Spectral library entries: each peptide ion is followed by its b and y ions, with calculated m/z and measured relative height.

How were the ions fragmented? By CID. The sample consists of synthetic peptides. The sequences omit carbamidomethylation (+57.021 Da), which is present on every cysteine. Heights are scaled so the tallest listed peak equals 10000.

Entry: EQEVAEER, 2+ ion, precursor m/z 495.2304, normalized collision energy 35
[
* [175.119,400] [y1]
* [258.108,200] [b2]
* [304.162,2500] [y2]
* [387.151,200] [b3]
* [433.204,2500] [y3]
* [486.219,6602] [b4]
* [504.241,10000] [y4]
* [557.257,100] [b5]
* [603.310,1500] [y5]
* [686.299,200] [b6]
* [732.352,1000] [y6]
* [815.342,100] [b7]
]

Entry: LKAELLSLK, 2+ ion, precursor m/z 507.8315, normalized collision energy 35
[
* [242.186,1600] [b2]
* [260.197,100] [y2]
* [313.223,300] [b3]
* [347.229,600] [y3]
* [442.266,600] [b4]
* [451.289,3301] [y8 2+]
* [460.313,400] [y4]
* [555.350,200] [b5]
* [573.397,700] [y5]
* [668.434,400] [b6]
* [702.440,1100] [y6]
* [755.466,300] [b7]
* [773.477,10000] [y7]
* [868.550,400] [b8]
* [901.572,200] [y8]
]

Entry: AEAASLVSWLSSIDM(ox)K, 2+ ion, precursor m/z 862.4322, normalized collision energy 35
[
* [272.124,400] [b3]
* [294.148,1000] [y2]
* [343.161,200] [b4]
* [409.175,2800] [y3]
* [430.193,200] [b5]
* [498.247,200] [y8 2+]
* [522.259,1100] [y4]
* [543.277,1000] [b6]
* [591.297,200] [y10 2+]
* [609.291,5601] [y5]
* [642.346,1600] [b7]
* [691.355,200] [y12 2+]
* [696.323,8301] [y6]
* [726.874,900] [y13 2+]
* [729.378,900] [b8]
* [762.392,400] [y14 2+]
* [809.407,3899] [y7]
* [826.914,400] [y15 2+]
* [915.457,1000] [b9]
* [995.487,3501] [y8]
* [1028.541,3401] [b10]
* [1082.519,10000] [y9]
* [1115.573,2600] [b11]
* [1181.587,4299] [y10]
* [1202.605,300] [b12]
* [1294.671,900] [y11]
* [1315.689,800] [b13]
* [1381.703,1200] [y12]
* [1430.716,700] [b14]
* [1452.740,300] [y13]
* [1577.752,300] [b15]
]

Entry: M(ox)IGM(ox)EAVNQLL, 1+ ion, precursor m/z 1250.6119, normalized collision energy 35
[
* [465.184,100] [b4]
* [487.287,100] [y4]
* [594.226,500] [b5]
* [657.393,200] [y6]
* [665.263,1000] [b6]
* [764.332,3501] [b7]
* [786.436,600] [y7]
* [878.375,1801] [b8]
* [933.471,300] [y8]
* [990.492,2100] [y9]
* [1006.433,3799] [b9]
* [1103.577,700] [y10]
* [1119.517,10000] [b10]
]

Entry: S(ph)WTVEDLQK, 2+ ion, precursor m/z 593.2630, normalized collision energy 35
[
* [252.145,100] [y4 2+]
* [275.171,700] [y2]
* [316.666,100] [y5 2+]
* [354.085,3501] [b2]
* [366.200,200] [y6 2+]
* [388.255,900] [y3]
* [416.724,200] [y7 2+]
* [455.133,3301] [b3]
* [503.282,3999] [y4]
* [509.764,700] [y8 2+]
* [554.201,3999] [b4]
* [632.325,10000] [y5]
* [683.244,1000] [b5]
* [731.393,6001] [y6]
* [798.271,600] [b6]
* [832.441,6099] [y7]
* [911.355,200] [b7]
* [1039.413,1400] [b8]
]

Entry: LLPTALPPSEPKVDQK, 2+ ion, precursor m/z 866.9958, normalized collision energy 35
[
* [275.171,200] [y2]
* [489.267,100] [y4]
* [496.313,1200] [b5]
* [514.275,100] [y9 2+]
* [562.801,300] [y10 2+]
* [609.397,2800] [b6]
* [617.362,200] [y5]
* [654.862,200] [y12 2+]
* [672.400,200] [b13 2+]
* [705.385,200] [y13 2+]
* [706.450,200] [b7]
* [714.414,800] [y6]
* [753.912,5498] [y14 2+]
* [793.943,400] [b15 2+]
* [803.503,900] [b8]
* [810.454,400] [y15 2+]
* [843.457,600] [y7]
* [930.489,400] [y8]
* [1019.577,300] [b10]
* [1027.542,500] [y9]
* [1116.630,500] [b11]
* [1124.595,10000] [y10]
* [1237.679,900] [y11]
* [1308.716,100] [y12]
* [1343.793,100] [b13]
* [1458.820,800] [b14]
* [1506.816,200] [y14]
* [1586.879,100] [b15]
]

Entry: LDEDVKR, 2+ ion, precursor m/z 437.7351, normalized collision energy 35
[
* [175.119,1888] [y1]
* [229.118,3667] [b2]
* [259.158,222] [y4 2+]
* [303.214,1666] [y2]
* [323.680,10000] [y5 2+]
* [350.679,111] [b6 2+]
* [358.161,1111] [b3]
* [381.193,8779] [y6 2+]
* [402.282,3555] [y3]
* [473.188,1555] [b4]
* [517.309,3777] [y4]
* [572.256,778] [b5]
* [646.352,10000] [y5]
* [700.351,222] [b6]
* [761.379,3555] [y6]
]